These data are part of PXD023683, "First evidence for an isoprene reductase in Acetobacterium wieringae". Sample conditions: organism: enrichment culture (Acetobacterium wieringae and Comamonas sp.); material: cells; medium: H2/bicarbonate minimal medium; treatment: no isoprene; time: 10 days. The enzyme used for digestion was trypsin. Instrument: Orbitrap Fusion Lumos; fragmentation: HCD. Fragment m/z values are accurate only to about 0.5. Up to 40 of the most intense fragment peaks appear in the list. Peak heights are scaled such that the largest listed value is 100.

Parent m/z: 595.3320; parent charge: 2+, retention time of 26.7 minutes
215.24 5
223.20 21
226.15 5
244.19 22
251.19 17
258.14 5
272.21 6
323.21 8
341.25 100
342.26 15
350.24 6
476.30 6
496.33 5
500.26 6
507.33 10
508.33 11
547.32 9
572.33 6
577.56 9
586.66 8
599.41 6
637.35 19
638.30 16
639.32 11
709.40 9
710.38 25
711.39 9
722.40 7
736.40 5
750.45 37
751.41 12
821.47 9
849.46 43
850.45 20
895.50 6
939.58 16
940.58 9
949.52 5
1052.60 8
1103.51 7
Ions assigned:
* 341.25 = y3
* 849.46 = b7
* 750.45 = b6
* 244.19 = y2
* 223.20 = a2
* 850.45 = b7 isotope
* 637.35 = b5
* 251.19 = b2
* 939.58 = y8
* 751.41 = b6 isotope
* 508.33 = b4
* 940.58 = y8 isotope
* 821.47 = a7
* 1052.60 = y9
* 323.21 = y3-H2O
* 722.40 = a6
* 226.15 = y2-H2O
Top candidate: HIQEEIVPPK
Confidence in the match: 99%
Not ruled out: none close
Mods: none; Elemental formula: C54H88N14O16; Calculated mass: 1188.6503 Da; Precursor mass error: -0.7 ppm; Share of listed intensity explained: 65%; Observed mass: 1188.649 Da; Stretches of unproven order: Q3-E4, P9-K10